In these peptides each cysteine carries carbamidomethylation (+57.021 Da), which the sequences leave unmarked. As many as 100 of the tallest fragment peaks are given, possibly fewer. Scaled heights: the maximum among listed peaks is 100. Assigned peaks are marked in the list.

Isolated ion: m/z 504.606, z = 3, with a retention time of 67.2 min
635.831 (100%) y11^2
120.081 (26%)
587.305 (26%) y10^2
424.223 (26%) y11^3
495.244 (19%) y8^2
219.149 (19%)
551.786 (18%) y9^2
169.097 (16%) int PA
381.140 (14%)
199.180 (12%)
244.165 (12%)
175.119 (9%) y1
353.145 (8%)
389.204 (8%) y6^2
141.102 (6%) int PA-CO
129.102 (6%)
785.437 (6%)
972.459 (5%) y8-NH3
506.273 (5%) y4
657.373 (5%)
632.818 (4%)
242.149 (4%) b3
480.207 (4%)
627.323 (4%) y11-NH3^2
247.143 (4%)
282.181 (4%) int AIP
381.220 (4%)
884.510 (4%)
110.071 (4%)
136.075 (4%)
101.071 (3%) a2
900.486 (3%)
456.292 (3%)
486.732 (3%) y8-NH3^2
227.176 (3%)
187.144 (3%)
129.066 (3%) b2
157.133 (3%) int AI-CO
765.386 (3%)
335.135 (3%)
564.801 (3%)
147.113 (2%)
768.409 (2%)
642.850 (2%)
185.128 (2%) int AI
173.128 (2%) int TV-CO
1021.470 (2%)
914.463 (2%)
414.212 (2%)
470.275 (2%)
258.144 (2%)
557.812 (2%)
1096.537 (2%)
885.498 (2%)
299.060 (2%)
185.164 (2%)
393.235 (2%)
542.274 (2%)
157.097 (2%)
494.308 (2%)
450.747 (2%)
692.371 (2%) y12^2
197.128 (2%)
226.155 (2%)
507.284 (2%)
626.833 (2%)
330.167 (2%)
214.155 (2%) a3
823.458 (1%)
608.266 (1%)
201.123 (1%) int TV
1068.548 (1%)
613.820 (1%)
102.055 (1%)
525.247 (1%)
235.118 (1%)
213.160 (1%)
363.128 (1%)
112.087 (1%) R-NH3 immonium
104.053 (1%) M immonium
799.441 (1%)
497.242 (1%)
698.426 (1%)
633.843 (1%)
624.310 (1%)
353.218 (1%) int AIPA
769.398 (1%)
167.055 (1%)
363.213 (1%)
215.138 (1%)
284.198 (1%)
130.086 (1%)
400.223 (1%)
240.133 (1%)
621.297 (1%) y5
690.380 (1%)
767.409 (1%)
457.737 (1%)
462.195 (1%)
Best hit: GAIPALPDRDTVMR (0.99)
Mods: none; Chemical formula: C64H110N20O20S; Matched intensity: 54%; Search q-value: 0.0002; Precursor neutral mass: 1510.796 Da; Order not shown by the fragments: G1-A2, P7-D8, T11-M13

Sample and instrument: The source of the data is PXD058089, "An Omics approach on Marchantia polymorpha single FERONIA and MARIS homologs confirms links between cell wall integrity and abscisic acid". Organism: Marchantia polymorpha. Sample conditions: run type: fraction series; material: thallus with rhizoids; pooled conditions: Tak-1, Tak-2, Mpfer-1, Mpmri-1; extract: strong cation exchange fractionation; fraction: SCX fraction 8. Protein digestion was performed with trypsin. Note that the data were acquired on Q Exactive Plus with HCD fragmentation.